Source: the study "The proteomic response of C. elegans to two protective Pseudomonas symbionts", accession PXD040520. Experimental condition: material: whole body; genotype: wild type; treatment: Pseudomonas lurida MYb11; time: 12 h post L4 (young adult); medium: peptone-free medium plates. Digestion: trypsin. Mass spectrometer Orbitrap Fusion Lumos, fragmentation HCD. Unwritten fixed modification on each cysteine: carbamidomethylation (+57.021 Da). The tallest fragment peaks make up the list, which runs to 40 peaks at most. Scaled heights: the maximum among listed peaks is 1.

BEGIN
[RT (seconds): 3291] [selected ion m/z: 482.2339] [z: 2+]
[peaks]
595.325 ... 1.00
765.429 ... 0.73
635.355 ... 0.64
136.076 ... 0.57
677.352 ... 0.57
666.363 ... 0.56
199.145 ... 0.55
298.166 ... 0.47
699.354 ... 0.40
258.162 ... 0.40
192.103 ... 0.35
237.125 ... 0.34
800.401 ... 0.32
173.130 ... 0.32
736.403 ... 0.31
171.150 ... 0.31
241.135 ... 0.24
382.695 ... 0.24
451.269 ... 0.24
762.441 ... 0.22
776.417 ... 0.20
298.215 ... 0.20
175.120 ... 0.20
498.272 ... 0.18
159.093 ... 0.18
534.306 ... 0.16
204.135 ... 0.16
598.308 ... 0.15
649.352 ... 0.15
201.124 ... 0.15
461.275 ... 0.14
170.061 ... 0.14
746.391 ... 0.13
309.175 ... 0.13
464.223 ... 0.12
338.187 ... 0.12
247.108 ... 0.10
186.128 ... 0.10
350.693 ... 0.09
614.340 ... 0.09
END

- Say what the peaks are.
  y1 = 175.12; y2 = 338.19; y3 = 451.27; y4 = 598.31; y5 = 699.35; y6 = 800.40; y4-CH4SO = 534.31; y5-CH4SO = 635.36; y6-CH4SO = 736.40; b2-H2O = 247.11; a2 = 237.13; Y immonium = 136.08

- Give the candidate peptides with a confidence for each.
  1) YTTM(ox)IYR, very strong, 99%
Probable co-eluting peptide: VVVAPPPER [z=2] - b2 = 199.15; b3 = 298.22; y4 = 498.27; y5 = 595.33; y6 = 666.36; y7 = 765.43